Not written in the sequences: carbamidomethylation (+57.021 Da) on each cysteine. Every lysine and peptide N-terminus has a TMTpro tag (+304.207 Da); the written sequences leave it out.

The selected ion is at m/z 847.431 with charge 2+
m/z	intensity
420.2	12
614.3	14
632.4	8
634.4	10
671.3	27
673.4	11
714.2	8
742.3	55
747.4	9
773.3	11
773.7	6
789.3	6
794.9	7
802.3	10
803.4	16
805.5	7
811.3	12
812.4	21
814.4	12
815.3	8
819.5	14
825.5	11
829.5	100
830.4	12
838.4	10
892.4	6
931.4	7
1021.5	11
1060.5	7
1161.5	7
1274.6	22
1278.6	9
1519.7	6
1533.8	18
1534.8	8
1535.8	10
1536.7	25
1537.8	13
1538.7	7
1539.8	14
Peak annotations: 673.4 [y5], 802.3 [y6 +E], 931.4 [y7 +E], 1060.5 [y8 +E], 1161.5 [y9 +T], 1274.6 [y10 +L], 420.2 [b1 +D], 634.4 [b3 +LT], 892.4 [b5 +EE], 1021.5 [b6 +E], 1278.6 [b8 +QE], 1519.7 [b10 +LQ], 838.4 [p-H2O++]
Best hit: DLTEEEQELQR (confidence 99%)
Mods: only the fixed ones | Elemental formula: C64[13C]7H117N17[15N]2O28 | Theoretical neutral mass: 1692.8491 Da | Matched intensity: 22% | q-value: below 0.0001 | From protein: Cell division protein FtsL (KY5_2071c, A0A291Q5U2) | Protein positions: 68-78 | Organism: Streptomyces formicae

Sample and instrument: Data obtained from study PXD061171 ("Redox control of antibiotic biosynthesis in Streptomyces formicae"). The sample originates from Streptomyces formicae. Proteins were proteolysed with trypsin. Spectra were acquired by CID fragmentation; the instrument was Orbitrap Eclipse. The fragment scans are low resolution (about ±0.5 m/z).